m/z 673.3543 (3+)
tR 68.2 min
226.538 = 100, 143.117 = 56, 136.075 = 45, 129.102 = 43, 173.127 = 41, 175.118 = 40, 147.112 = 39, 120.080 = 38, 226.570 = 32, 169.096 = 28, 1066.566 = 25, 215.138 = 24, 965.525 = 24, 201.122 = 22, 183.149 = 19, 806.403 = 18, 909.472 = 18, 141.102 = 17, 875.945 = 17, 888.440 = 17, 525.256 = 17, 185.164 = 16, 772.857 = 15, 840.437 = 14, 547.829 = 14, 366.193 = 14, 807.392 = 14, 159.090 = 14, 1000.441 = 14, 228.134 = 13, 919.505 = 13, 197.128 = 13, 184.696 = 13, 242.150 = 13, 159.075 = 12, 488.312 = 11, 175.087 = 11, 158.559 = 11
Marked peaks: y1 +K at 147.112, y4 +DLI at 488.312, y8 at 965.525, y9 +T at 1066.566, y16++ at 840.437, y17++ +A at 875.945, b6 at 525.256, y1-H2O at 129.102, a2 at 143.117, Y immonium at 136.075
Call: GLPAGEGLDAATGEYKDLIK (confidence 0.90)
Mods: none | Molecular formula: C89H144N22O31 | Matched intensity: 32% | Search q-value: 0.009 | Measured neutral mass: 2017.041 Da | Order not shown by the fragments: G1-P3, G5-E6, G7-A11, G13-K16, D17-I19

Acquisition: Digest: trypsin. MS/MS on Orbitrap Exploris 480, fragmentation by HCD.